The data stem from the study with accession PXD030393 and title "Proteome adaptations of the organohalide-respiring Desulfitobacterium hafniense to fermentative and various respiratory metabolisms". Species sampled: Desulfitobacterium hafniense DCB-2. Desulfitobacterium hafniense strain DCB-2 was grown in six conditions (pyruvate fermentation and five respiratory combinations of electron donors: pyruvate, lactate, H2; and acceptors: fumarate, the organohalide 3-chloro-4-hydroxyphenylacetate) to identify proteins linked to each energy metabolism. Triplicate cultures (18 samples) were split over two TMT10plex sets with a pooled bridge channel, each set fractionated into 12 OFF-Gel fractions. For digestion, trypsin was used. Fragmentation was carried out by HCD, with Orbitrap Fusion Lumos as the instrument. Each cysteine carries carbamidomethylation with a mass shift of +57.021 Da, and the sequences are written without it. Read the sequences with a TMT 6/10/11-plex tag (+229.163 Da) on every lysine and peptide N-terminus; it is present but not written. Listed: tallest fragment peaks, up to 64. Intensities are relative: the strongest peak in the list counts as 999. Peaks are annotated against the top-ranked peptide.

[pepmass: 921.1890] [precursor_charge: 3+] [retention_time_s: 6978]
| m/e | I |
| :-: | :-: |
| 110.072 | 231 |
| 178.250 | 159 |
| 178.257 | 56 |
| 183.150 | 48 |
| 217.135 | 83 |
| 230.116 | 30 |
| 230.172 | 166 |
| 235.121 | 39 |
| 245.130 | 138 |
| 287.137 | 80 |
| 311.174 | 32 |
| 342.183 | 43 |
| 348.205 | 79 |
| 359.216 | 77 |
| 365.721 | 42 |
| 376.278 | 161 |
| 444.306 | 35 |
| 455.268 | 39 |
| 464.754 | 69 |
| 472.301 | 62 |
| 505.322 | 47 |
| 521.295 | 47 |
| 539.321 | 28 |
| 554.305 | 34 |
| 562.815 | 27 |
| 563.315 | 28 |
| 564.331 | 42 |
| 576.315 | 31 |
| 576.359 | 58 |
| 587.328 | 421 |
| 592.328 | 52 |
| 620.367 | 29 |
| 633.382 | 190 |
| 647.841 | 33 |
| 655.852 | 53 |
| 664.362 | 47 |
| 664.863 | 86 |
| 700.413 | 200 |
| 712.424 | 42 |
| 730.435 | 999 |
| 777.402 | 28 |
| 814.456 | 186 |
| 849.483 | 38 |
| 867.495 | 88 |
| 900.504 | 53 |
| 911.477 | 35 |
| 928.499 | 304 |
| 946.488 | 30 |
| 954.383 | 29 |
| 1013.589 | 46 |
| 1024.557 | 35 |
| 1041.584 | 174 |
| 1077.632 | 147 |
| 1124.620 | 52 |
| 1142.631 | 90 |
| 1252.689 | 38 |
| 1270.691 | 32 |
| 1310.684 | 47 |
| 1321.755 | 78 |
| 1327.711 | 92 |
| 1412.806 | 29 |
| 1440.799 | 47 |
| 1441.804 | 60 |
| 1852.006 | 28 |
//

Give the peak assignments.
376.278 [y1], 505.322 [y2], 576.359 [y3], 633.382 [y4], 730.435 [y5], 365.721 [y5++], 867.495 [y6], 1077.632 [y8], 539.321 [y8++], 1321.755 [y10], 359.216 [b1], 472.301 [b2], 587.328 [b3], 700.413 [b4], 814.456 [b5], 928.499 [b6], 1041.584 [b7], 1142.631 [b8], 1270.691 [b9], 1327.711 [b10], 1440.799 [b11], 712.424 [y5-H2O], 849.483 [y6-H2O], 911.477 [b6-NH3], 1024.557 [b7-NH3], 1124.620 [b8-H2O], 1252.689 [b9-H2O], 1310.684 [b10-NH3], 444.306 [a2], 900.504 [a6], 1013.589 [a7], 1412.806 [a11], 217.135 [internal-PF-CO], 230.116 [internal-TQ], 235.121 [internal-HP], 245.130 [internal-PF], 287.137 [internal-TQG], 342.183 [internal-PFP], 348.205 [internal-PLH], 455.268 [internal-LPFP], 592.328 [internal-PFPLH], 110.072 [H immonium], 230.172 [tag ion], 1441.804 [b11 13C]

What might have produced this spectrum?
EIDINNLTQGLPFPLHPGAEK - 0.99

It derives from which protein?
TRAP transporter solute receptor, TAXI family (Dhaf_0619, B8FV39), residues 308 to 328.